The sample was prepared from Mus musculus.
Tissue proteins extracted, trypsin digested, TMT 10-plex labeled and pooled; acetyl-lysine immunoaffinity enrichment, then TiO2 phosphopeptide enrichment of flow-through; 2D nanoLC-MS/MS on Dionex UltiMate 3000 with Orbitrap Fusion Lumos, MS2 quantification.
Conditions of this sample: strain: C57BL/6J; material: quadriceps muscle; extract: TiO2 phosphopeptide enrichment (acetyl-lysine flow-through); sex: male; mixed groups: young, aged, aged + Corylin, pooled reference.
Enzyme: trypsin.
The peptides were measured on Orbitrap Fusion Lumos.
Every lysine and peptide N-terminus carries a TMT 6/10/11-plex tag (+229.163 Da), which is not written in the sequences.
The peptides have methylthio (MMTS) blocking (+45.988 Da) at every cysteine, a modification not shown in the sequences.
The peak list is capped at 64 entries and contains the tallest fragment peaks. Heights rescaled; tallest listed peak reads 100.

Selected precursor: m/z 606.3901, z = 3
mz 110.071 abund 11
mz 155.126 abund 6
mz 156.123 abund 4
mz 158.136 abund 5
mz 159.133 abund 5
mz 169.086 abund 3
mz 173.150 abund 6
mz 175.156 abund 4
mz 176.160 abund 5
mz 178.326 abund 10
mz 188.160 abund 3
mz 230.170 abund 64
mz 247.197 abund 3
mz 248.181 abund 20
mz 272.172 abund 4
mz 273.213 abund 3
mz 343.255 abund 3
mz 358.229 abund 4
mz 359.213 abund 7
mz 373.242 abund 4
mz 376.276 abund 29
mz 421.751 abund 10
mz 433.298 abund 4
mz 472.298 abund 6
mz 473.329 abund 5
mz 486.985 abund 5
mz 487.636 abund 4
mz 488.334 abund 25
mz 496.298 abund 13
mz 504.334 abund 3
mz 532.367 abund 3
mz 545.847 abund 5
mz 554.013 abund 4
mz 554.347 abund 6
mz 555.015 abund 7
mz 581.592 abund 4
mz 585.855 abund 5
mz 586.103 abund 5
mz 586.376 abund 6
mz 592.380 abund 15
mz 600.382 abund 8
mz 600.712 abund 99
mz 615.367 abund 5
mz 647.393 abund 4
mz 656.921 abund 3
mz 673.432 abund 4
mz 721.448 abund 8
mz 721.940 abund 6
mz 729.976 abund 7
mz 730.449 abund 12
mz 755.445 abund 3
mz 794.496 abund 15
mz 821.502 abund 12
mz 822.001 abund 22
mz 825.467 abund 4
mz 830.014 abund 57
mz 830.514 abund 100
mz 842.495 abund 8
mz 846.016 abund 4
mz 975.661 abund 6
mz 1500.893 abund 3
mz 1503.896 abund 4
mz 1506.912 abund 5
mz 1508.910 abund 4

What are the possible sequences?
EIVRDIKEK (0.99)

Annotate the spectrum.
{"whole tag": 230.170, "b1": 359.213, "y1": 376.276, "b5(2+)": 421.751, "b2": 472.298, "y8(3+)": 486.985, "y4(2+)": 488.334, "y5(2+)": 545.847, "int. DIK": 586.376, "p-H2O(3+)": 600.382, "p-NH3(3+)": 600.712, "b7(2+)": 656.921, "y7(2+)": 673.432, "b8(2+)": 721.448, "y8(2+)": 729.976, "b5-NH3": 825.467, "b5": 842.495, "y4": 975.661}